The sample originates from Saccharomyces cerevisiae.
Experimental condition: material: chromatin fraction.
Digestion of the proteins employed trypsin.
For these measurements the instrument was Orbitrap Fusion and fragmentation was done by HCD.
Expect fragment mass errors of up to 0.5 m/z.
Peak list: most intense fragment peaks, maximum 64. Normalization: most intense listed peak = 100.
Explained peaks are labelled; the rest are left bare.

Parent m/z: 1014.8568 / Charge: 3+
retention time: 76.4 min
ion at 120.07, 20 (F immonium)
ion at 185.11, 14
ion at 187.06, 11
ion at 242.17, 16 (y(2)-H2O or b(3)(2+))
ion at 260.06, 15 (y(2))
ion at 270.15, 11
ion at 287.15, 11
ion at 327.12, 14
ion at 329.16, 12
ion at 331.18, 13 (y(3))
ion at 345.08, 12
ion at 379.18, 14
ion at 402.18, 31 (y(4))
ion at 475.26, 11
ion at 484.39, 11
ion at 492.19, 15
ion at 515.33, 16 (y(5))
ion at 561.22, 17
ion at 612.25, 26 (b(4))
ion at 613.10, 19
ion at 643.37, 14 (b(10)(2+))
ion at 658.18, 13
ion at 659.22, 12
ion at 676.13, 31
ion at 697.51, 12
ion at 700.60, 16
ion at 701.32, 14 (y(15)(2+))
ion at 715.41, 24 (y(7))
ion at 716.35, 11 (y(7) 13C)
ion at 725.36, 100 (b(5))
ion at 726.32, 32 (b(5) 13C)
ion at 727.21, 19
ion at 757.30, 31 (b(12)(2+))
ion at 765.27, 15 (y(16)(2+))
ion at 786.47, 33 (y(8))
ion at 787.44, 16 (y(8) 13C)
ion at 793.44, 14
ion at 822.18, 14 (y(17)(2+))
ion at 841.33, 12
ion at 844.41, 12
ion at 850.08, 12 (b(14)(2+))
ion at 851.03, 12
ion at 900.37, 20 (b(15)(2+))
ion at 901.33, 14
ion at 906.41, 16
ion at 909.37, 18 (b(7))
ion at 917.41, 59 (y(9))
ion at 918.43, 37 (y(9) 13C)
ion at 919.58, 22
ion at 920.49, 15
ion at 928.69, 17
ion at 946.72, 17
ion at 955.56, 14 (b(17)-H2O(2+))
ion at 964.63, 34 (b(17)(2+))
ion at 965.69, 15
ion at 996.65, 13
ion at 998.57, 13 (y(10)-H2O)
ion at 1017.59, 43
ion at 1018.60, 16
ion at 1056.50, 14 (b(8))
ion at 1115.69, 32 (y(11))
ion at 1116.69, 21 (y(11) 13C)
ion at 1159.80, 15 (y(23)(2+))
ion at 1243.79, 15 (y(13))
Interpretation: YRYELPSFNDDIQGTGAVVMASLIAALK (firm)
Formula: C137H216N34O42S | Mass error: -1.5 ppm | Explained intensity: 59% | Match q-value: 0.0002 | Source protein: NAD-dependent malic enzyme, mitochondrial (MAE1, P36013) | Species: Saccharomyces cerevisiae | Observed mass: 3041.549 Da